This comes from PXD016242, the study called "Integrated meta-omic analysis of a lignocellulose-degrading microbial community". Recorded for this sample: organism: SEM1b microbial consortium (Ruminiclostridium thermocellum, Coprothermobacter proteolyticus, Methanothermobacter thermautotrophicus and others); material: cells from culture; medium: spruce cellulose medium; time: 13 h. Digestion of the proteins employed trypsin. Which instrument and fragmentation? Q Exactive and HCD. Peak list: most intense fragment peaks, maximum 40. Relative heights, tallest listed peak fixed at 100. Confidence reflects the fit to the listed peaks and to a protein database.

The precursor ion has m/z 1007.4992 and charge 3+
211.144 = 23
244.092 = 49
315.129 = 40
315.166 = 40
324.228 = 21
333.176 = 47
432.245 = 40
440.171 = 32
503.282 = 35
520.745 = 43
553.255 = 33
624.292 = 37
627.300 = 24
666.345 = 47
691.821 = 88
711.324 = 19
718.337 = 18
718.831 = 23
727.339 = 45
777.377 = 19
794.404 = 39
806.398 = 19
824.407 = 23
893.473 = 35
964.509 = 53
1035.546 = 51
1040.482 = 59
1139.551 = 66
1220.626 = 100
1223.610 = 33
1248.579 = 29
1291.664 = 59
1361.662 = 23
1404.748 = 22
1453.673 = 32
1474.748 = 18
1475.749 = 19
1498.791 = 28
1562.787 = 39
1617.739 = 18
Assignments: 333.18 = y(3), 432.25 = y(4), 503.28 = y(5), 666.35 = y(6), 794.40 = y(7), 893.47 = y(8), 964.51 = y(9), 1035.55 = y(10), 1220.63 = y(12), 1291.66 = y(13), 1404.75 = y(14), 553.26 = b(5), 624.29 = b(6), 711.32 = b(7), 824.41 = b(8), 1040.48 = b(10), 520.75 = b(10)²⁺, 1139.55 = b(11), 627.30 = b(12)²⁺, 691.82 = b(13)²⁺, 1453.67 = b(14), 727.34 = b(14)²⁺, 315.17 = y(3)-H2O, 777.38 = y(7)-NH3, 806.40 = b(8)-H2O, 718.34 = b(14)-H2O²⁺, 718.83 = b(14)-NH3²⁺, 244.09 = int NE, 315.13 = int NEA
Best match: C(+71.04)AAHVASLTDVNEAYLAGQAAVQYAVEGK, probability 0.70; none of these, probability 0.30
Observed mass: 3019.476 Da